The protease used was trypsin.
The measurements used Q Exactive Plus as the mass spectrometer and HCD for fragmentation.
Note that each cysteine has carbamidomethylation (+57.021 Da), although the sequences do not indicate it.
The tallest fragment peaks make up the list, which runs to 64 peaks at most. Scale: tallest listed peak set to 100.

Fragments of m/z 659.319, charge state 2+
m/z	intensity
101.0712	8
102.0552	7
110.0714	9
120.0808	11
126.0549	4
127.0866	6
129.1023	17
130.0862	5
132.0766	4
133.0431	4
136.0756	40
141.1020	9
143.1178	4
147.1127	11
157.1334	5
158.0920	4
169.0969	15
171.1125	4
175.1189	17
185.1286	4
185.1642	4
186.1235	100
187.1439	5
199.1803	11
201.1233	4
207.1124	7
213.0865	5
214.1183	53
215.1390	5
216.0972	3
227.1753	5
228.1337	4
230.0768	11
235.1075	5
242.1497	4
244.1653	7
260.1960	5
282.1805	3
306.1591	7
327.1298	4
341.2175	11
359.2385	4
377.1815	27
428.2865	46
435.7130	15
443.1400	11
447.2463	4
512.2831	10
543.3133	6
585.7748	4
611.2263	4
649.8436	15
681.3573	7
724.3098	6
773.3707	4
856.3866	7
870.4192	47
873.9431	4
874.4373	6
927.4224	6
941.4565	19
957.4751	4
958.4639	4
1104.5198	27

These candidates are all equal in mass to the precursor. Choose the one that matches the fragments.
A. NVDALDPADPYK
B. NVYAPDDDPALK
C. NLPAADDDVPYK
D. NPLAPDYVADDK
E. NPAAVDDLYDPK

B

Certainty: 0.99
Ion assignments: 129.1023 [y1-H2O+], 130.0862 [y1-NH3+], 136.0756 [immonium Y], 141.1020 [int AP-CO], 147.1127 [y1+], 157.1334 [int AL-CO], 169.0969 [int AP], 185.1286 [int AL], 186.1235 [a2+], 207.1124 [int YA-CO], 213.0865 [int PD], 214.1183 [b2+], 235.1075 [int YA], 260.1960 [y2+], 282.1805 [int PAL], 377.1815 [b3+], 428.2865 [y4+], 435.7130 [y8++], 443.1400 [int PDDD], 543.3133 [y5+], 611.2263 [int PDDDPA], 773.3707 [y7+], 870.4192 [y8+], 941.4565 [y9+], 1104.5198 [y10+]